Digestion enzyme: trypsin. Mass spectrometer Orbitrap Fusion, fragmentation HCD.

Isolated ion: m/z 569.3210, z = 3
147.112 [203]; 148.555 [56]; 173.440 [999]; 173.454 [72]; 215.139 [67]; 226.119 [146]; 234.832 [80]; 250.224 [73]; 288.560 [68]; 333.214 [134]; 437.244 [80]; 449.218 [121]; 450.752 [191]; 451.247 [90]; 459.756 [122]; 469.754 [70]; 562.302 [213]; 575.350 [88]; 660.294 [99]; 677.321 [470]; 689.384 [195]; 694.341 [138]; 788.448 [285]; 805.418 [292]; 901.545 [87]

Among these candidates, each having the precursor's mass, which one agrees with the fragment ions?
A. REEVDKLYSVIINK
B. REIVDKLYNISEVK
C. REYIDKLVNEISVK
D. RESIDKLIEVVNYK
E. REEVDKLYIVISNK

C, peptide REYIDKLVNEISVK.

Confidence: secure
Annotated peaks: 147.112 y1; 215.139 y4-NH3++; 333.214 y3; 449.218 b3; 450.752 b7-H2O++; 451.247 b7-NH3++; 459.756 b7++; 562.302 b4; 575.350 y5; 660.294 b5-NH3; 677.321 b5; 689.384 y6; 788.448 y7; 805.418 b6; 901.545 y8